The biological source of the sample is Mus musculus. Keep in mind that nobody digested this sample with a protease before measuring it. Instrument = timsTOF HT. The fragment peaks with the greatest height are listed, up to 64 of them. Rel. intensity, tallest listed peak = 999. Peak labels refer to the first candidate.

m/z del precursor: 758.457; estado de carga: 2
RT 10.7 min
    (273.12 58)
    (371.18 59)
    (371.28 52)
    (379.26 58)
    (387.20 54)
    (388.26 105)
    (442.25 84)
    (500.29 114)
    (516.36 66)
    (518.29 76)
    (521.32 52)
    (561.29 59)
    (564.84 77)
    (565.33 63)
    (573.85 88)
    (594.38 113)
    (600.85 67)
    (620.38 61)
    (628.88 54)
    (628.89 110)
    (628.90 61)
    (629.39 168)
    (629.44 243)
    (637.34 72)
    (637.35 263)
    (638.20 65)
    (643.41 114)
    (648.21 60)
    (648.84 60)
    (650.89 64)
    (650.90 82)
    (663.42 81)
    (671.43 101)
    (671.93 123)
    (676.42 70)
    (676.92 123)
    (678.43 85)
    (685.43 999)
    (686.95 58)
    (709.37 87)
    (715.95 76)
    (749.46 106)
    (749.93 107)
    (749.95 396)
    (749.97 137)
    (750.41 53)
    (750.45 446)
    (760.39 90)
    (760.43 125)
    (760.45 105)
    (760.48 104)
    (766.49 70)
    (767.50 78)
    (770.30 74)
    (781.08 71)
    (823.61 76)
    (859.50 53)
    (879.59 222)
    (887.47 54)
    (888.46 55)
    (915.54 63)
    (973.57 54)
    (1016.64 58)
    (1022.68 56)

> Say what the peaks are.
- y3 +KLQ, 388.26
- y4 +K, 516.36
- y5 +L, 629.44
- y6 +H, 766.49
- y7 +L, 879.59
- y8 +H, 1016.64
- y11²⁺ +NGI, 650.89
- b4, 387.20
- b5 +I, 500.29
- b6 +H, 637.34
- b7 +L, 750.41
- b8 +H, 887.47
- b10²⁺ +LK, 564.84
- b11²⁺ +K, 628.88
- b12²⁺ +L, 685.43
- b11-NH3²⁺, 620.38
- b12-H2O²⁺, 676.42
- b12-NH3²⁺, 676.92
- prec-H2O²⁺, 749.46
- prec-NH3²⁺, 749.95
- prec-H2O²⁺ isotope, 749.97
- prec-NH3²⁺ isotope, 750.45
- b8 isotope, 888.46

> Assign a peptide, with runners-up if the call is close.
SKNGIHLHLKKLQ (confidence 99%)